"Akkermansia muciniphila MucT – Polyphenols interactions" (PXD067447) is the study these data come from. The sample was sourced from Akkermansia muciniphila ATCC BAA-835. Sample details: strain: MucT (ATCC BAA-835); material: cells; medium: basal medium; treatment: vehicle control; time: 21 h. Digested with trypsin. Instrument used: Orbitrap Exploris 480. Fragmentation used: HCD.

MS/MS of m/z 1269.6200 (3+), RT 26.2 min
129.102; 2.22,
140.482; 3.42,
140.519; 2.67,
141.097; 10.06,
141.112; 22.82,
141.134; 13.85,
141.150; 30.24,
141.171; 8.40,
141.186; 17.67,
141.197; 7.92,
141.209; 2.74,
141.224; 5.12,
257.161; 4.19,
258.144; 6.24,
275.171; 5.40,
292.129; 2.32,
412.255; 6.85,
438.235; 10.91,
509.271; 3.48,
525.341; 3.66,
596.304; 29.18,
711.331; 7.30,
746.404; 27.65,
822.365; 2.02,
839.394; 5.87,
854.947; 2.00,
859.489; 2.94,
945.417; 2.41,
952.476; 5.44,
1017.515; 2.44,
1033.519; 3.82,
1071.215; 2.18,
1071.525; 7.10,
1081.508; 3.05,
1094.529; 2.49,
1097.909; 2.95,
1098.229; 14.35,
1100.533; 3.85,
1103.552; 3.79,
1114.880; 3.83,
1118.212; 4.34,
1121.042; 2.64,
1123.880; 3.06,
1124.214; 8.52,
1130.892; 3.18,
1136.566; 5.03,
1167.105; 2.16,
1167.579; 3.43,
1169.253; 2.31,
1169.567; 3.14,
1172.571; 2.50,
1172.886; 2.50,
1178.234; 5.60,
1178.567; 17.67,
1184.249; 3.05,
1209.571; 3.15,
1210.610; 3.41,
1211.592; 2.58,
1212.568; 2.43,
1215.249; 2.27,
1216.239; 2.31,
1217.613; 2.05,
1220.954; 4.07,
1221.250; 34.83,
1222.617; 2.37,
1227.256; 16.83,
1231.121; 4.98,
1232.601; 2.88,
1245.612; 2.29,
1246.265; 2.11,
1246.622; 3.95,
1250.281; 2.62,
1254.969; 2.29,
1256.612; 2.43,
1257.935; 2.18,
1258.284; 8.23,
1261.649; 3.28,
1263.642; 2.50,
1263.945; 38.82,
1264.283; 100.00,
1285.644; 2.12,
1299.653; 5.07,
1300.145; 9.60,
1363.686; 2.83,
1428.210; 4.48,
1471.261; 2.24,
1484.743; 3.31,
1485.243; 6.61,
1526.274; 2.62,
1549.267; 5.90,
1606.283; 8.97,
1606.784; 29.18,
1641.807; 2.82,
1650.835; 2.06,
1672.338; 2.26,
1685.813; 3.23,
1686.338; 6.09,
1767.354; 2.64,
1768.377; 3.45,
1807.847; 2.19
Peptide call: AAEEDIERFQQAYLQQKRQQHQEIQDSAYQK, 90%
Error: -0.7 ppm
Cleavages seen: 13 of 30
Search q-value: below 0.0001
From protein: Chromosome partition protein Smc (Amuc_0706, B2UQ08)
Residues: 65-95
Observed mass: 3805.838 Da
Residues whose order the peaks leave open: A1-E3, E4-Q11, A12-Q19, Q30-K31
Annotation: 129.102 y1-H2O; 257.161 y2-H2O; 258.144 y2-NH3; 275.171 y2; 438.235 y3; 509.271 y4; 596.304 y5; 711.331 y6; 822.365 y7-NH3; 839.394 y7; 952.476 y8; 1081.508 y9; 1094.529 b18-NH3++; 1167.105 b19++; 1209.571 y10; 1222.617 b20-NH3++; 1231.121 b20++; 1245.612 y20++; 1263.642 prec-H2O+++; 1263.945 prec-NH3+++; 1264.283 prec-NH3+++ M+1; 1299.653 b21++; 1300.145 b21++ M+1; 1363.686 b22++; 1428.210 b23++; 1484.743 b24++; 1485.243 b24++ M+1; 1606.283 b26++; 1606.784 b26++ M+1; 1768.377 y28++